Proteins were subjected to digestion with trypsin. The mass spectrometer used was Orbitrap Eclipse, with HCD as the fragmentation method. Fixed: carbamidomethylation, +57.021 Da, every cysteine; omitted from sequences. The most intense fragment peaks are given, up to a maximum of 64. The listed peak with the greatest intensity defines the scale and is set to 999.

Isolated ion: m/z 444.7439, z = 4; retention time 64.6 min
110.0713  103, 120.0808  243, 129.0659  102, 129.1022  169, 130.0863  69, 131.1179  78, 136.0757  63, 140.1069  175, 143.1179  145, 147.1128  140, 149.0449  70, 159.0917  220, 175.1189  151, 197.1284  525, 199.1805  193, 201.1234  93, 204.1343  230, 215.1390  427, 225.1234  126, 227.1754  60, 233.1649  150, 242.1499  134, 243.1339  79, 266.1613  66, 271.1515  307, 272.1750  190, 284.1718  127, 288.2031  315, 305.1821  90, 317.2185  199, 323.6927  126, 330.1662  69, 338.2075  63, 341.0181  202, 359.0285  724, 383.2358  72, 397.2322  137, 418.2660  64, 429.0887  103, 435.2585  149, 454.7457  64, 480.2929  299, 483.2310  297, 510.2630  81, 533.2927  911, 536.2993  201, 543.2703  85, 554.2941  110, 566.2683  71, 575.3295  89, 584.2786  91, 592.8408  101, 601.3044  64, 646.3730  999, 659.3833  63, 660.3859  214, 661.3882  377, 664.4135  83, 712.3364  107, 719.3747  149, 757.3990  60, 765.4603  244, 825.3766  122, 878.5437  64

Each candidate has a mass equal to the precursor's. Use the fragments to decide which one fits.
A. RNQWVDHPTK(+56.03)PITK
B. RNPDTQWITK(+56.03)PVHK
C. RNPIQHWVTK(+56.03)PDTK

Option B: RNPDTQWITK(+56.03)PVHK.

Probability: 0.90
Fragment ions:
ion	m/z
immonium H	110.0713
y1-H2O	129.1022
y1-NH3	130.0863
y1	147.1128
immonium W	159.0917
y2-H2O	266.1613
b2	271.1515
y2	284.1718
y3	383.2358
y4	480.2929
b4	483.2310
b5-H2O	566.2683
b5	584.2786
y5	664.4135
b6	712.3364
y6	765.4603
y7	878.5437